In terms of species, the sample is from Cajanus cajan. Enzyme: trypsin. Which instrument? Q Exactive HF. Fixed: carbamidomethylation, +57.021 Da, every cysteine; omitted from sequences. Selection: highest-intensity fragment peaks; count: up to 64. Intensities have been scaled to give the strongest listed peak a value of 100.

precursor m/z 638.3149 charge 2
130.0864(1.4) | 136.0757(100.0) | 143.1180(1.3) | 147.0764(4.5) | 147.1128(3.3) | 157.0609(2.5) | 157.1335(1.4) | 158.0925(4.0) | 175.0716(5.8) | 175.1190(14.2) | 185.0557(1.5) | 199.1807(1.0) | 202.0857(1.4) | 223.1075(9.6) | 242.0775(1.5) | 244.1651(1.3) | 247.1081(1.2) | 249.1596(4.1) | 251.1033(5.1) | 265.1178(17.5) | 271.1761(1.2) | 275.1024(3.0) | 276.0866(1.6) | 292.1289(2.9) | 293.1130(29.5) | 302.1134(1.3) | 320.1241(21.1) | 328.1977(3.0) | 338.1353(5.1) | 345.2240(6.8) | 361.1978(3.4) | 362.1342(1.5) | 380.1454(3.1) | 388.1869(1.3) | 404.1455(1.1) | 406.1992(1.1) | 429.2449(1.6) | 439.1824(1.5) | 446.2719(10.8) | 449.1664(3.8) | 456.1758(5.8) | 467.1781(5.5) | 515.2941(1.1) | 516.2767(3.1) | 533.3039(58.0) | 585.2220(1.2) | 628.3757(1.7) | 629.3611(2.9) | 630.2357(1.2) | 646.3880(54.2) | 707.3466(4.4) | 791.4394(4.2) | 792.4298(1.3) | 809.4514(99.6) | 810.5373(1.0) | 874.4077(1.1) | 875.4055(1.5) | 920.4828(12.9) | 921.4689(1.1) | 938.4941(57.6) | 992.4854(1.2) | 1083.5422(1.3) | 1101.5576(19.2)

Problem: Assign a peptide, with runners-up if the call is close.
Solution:
1. SSYEYLSTGLR: 99%

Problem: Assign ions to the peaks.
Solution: 136.0757 imm. Y, 147.0764 a2, 157.0609 b2-H2O, 158.0925 y1-NH3, 175.0716 b2, 175.1190 y1, 223.1075 internal-SY-CO, 251.1033 internal-SY, 265.1178 internal-YE-CO, 271.1761 y2-NH3, 275.1024 internal-YE-H2O, 293.1130 internal-YE, 320.1241 b3-H2O, 328.1977 y3-NH3, 338.1353 b3, 345.2240 y3, 362.1342 internal-SYE-H2O, 380.1454 internal-SYE, 388.1869 internal-EYL-H2O, 406.1992 internal-EYL, 429.2449 y4-NH3, 439.1824 a4, 446.2719 y4, 449.1664 b4-H2O, 456.1758 internal-YEY, 467.1781 b4, 515.2941 y5-H2O, 516.2767 y5-NH3, 533.3039 y5, 628.3757 y6-H2O, 629.3611 y6-NH3, 630.2357 b5, 646.3880 y6, 791.4394 y7-H2O, 792.4298 y7-NH3, 809.4514 y7, 920.4828 y8-H2O, 921.4689 y8-NH3, 938.4941 y8, 1083.5422 y9-H2O, 1101.5576 y9